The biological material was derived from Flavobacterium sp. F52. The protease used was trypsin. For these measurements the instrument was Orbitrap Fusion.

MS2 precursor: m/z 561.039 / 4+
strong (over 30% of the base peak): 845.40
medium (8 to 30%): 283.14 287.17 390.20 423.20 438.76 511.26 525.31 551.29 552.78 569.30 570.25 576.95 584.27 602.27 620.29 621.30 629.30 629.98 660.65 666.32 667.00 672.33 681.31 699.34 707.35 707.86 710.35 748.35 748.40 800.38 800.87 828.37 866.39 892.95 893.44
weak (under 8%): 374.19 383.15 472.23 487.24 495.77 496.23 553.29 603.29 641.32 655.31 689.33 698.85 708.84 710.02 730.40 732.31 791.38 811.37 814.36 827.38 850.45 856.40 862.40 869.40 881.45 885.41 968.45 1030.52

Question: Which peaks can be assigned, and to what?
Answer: 390.20: y3, 620.29: y5, 748.35: y6, 845.40: y7, 423.20: y7 2+, 487.24: y8 2+, 1030.52: y9, 707.35: y13 2+, 800.38: y15 2+, 629.30: y18 3+, 472.23: y18 4+, 672.33: y19 3+, 710.02: y20 3+, 602.27: y5-H2O, 827.38: y7-H2O, 828.37: y7-NH3, 698.85: y13-NH3 2+, 791.38: y15-H2O 2+, 283.14: internal PNA, 287.17: internal TGK, 569.30: internal PNATGK, 570.25: internal PQTEN, 707.86: y13 2+ iso1, 710.35: y20 3+ iso1

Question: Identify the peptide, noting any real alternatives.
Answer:
1) LIETGKGEPNATGKPQTENEK (0.99)